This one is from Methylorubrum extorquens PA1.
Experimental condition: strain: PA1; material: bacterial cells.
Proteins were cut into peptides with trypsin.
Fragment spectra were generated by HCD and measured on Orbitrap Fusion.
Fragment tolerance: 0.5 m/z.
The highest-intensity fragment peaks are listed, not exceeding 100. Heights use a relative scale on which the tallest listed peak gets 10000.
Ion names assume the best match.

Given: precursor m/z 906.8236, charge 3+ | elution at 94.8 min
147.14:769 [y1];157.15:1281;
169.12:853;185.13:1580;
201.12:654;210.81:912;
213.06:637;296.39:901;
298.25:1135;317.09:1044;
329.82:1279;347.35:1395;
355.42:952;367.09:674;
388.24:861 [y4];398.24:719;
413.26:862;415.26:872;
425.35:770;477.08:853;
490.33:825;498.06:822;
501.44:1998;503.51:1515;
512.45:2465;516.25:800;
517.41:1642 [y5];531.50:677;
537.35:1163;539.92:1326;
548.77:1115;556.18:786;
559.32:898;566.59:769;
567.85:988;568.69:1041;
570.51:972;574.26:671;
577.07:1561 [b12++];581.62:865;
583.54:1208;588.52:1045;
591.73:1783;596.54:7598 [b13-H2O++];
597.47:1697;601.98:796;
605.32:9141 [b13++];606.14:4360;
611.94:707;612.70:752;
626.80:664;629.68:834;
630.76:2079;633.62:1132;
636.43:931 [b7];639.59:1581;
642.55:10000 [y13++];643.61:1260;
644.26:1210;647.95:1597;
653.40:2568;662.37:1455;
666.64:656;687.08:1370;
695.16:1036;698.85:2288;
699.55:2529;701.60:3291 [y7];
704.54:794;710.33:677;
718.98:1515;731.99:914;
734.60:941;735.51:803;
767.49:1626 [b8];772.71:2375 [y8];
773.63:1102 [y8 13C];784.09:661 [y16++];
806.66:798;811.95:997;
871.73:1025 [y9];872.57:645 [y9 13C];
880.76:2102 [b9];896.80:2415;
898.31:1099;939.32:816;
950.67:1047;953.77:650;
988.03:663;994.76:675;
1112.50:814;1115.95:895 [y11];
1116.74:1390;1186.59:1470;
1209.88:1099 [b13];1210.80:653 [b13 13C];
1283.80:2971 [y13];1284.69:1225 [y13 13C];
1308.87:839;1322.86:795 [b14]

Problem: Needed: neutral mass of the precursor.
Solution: Neutral mass = 3 × (m/z − 1.00728) = 2717.449 Da.

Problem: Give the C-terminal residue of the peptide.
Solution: K, lysine.

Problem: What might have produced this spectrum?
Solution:
- GSLAHVAMLGSQGILPAEDVAAIEAGLK 0.99

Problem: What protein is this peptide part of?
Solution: Argininosuccinate lyase (argH, A9W714), residues 38 to 65.

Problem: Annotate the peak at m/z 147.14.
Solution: The peak at m/z 147.14 is assigned to y1, which represents the last residue (K), charge 1+.

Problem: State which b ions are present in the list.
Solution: b7, b8, b9, b12, b13 and b14.

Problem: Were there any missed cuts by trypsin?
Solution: Count: 0.